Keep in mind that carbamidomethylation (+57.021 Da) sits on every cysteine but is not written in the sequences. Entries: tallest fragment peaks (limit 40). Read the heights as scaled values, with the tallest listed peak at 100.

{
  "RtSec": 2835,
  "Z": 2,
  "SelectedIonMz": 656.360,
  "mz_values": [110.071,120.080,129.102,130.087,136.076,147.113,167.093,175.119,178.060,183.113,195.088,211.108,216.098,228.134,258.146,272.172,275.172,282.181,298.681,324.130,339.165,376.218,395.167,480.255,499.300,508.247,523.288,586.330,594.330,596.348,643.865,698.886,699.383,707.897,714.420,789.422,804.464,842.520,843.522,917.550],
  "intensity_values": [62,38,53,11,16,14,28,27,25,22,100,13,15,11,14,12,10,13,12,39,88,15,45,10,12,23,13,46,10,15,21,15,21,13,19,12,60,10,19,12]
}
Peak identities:
m/z 147.113: y1
m/z 275.172: y2
m/z 376.218: y3
m/z 523.288: y4
m/z 594.330: y5
m/z 804.464: y7
m/z 917.550: y8
m/z 195.088: b2
m/z 324.130: b3
m/z 395.167: b4
m/z 508.247: b5
m/z 789.422: b8
m/z 129.102: y1-H2O
m/z 130.087: y1-NH3
m/z 258.146: y2-NH3
m/z 167.093: a2
m/z 480.255: a5
m/z 282.181: int. ALP
m/z 110.071: imm H
m/z 120.080: imm F
Candidate: GHEALPLAFTQK (90%)
Modifications: none | Chemical formula: C60H94N16O17 | Theoretical neutral mass: 1310.6983 Da | Matched intensity: 57% | Bonds covered: 9 of 11 | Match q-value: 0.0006 | Cleavage: one end was not made by the enzyme | Order taken from the database: G1-H2, P6-L7

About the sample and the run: Species: Homo sapiens. Recorded for this sample: material: urine; method: Orbitrap Exploris 480, FAIMS 3 compensation voltages, 180 min gradient. The protease used was trypsin. The spectra were recorded with HCD fragmentation.